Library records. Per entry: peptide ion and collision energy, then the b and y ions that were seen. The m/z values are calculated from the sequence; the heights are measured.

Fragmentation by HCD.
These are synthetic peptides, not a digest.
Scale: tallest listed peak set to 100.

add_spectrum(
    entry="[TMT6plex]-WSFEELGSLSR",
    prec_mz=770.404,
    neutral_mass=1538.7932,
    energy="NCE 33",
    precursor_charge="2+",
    data=[(175.119,48,"y1"),(262.151,6,"y2"),(416.250,50,"b1"),(503.282,24,"b2"),(519.289,23,"y5"),(632.373,47,"y6"),(650.350,8,"b3"),(779.393,50,"b4"),(890.458,19,"y8"),(908.435,71,"b5"),(1021.519,27,"b6"),(1037.526,28,"y9"),(1078.541,27,"b7"),(1124.558,100,"y10"),(1165.573,32,"b8"),(1365.689,17,"b10")]
)

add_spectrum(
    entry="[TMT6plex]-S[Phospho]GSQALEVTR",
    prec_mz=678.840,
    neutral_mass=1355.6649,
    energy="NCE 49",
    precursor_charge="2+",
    data=[(175.119,100,"y1"),(276.167,18,"y2"),(375.235,32,"y3"),(397.169,15,"b1"),(454.190,2,"b2"),(504.278,8,"y4"),(541.222,2,"b3"),(617.362,7,"y5"),(669.281,9,"b4"),(688.399,7,"y6"),(740.318,10,"b5"),(816.457,2,"y7"),(903.489,5,"y8"),(960.511,3,"y9")]
)

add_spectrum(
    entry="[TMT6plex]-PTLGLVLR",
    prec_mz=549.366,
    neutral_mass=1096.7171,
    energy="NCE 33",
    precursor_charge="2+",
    data=[(175.119,100,"y1"),(288.203,5,"y2"),(327.223,1,"b1"),(387.271,2,"y3"),(428.271,8,"b2"),(500.355,2,"y4"),(541.355,9,"b3"),(557.377,10,"y5"),(598.376,15,"b4"),(670.461,5,"y6"),(711.460,30,"b5"),(771.509,4,"y7"),(810.529,36,"b6"),(923.613,18,"b7")]
)

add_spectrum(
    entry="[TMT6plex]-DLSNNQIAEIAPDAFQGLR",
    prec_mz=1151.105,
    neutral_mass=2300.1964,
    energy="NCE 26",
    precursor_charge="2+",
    data=[(691.389,100,"y6"),(903.468,67,"y8"),(974.505,67,"y9"),(1014.542,33,"b7"),(1327.706,33,"b10"),(1398.743,33,"b11")]
)

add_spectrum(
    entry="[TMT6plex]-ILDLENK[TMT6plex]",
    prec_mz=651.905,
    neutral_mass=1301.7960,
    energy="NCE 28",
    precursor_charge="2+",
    data=[(343.254,66,"b1"),(376.276,13,"y1"),(456.338,26,"b2"),(490.319,29,"y2"),(571.365,100,"b3"),(619.361,17,"y3"),(684.449,12,"b4"),(732.445,62,"y4"),(813.492,13,"b5"),(847.472,17,"y5"),(927.535,4,"b6"),(960.556,30,"y6")]
)

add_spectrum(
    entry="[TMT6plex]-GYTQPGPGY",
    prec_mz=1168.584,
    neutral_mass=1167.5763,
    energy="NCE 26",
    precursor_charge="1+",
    data=[(336.155,3,"y3"),(393.177,3,"y4"),(450.255,6,"b2"),(490.230,20,"y5"),(551.303,11,"b3"),(618.288,3,"y6"),(679.361,100,"b4"),(776.414,3,"b5"),(833.435,17,"b6"),(987.510,6,"b8")]
)

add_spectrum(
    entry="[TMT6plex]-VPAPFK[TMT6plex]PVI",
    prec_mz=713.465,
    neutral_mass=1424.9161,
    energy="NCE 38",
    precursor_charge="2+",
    data=[(231.170,5,"y2"),(328.223,8,"y3"),(329.239,100,"b1"),(426.291,3,"b2"),(465.305,7,"y6²⁺"),(497.328,11,"b3"),(500.823,1,"y7²⁺"),(549.350,5,"y8²⁺"),(549.857,21,"b6²⁺"),(598.384,2,"b7²⁺"),(647.918,7,"b8²⁺"),(685.481,11,"y4"),(741.450,3,"b5"),(832.549,2,"y5"),(929.602,28,"y6"),(1000.639,4,"y7"),(1097.692,40,"y8"),(1098.708,19,"b6")]
)

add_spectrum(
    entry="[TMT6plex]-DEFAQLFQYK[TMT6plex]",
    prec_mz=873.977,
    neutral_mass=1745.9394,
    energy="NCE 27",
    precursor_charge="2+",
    data=[(345.197,57,"b1"),(376.276,86,"y1"),(474.240,86,"b2"),(539.339,86,"y2"),(621.308,64,"b3"),(667.398,64,"y3"),(692.345,71,"b4"),(814.466,100,"y4"),(820.404,86,"b5"),(927.550,71,"y5"),(933.488,100,"b6"),(1055.609,43,"y6"),(1080.556,71,"b7"),(1126.646,50,"y7"),(1208.615,57,"b8"),(1273.714,57,"y8"),(1371.678,36,"b9"),(1402.757,36,"y9")]
)